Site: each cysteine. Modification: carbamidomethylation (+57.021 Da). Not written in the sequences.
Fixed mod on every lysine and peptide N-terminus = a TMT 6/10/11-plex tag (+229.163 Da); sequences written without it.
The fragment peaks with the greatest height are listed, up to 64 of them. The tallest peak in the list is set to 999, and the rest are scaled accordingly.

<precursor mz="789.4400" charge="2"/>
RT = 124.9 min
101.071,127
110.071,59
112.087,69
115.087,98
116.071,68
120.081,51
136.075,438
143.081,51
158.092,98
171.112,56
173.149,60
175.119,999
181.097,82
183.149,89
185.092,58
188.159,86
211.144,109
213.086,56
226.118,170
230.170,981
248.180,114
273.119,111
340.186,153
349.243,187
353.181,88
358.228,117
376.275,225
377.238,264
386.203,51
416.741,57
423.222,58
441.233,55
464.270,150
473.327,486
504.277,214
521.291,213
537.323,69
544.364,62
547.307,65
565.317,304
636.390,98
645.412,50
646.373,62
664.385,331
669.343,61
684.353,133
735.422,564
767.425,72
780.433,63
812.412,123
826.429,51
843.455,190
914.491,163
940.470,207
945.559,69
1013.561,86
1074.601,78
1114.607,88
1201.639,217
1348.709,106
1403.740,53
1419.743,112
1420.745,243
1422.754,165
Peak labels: 175.12 (y1), 504.28 (y4), 843.46 (y7), 914.49 (y8), 1013.56 (y9), 1114.61 (y10), 1201.64 (y11), 377.24 (b1), 464.27 (b2), 565.32 (b3), 664.39 (b4), 735.42 (b5), 945.56 (b7), 1074.60 (b8), 158.09 (y1-NH3), 273.12 (y2-NH3), 386.20 (y3-NH3), 826.43 (y7-NH3), 547.31 (b3-H2O), 646.37 (b4-H2O), 349.24 (a1), 537.32 (a3), 636.39 (a4), 780.43 (precursor-H2O++), 171.11 (internal VA), 183.15 (internal PL-CO), 211.14 (internal PL), 340.19 (internal PLE), 441.23 (internal PLET), 669.34 (internal PLETLD), 112.09 (imm R-NH3), 120.08 (imm F), 230.17 (whole tag)
Putative peptide: FSTVAPLETLDR (99%)
Modifications: only the fixed ones
Calculated mass: 1576.8664 Da
Mass error: -0.6 ppm
Share of listed intensity explained: 61%
Backbone bonds with an ion: 8 of 11
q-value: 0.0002
Protein: Adipocyte enhancer-binding protein 1 (Aebp1, Q640N1)
Neutral mass: 1576.865 Da
Order not shown by the fragments: P6-L7, T9-D11

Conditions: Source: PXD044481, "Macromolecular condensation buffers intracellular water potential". Sample species: Mus musculus. Sample conditions: material: primary lung fibroblasts; tmt channels: control, hypoosmotic, hyperosmotic, low temperature, high temperature (duplicates) mixed in one run. Proteins were subjected to digestion with trypsin. Peptides were fragmented with HCD and the spectra were recorded on Q Exactive.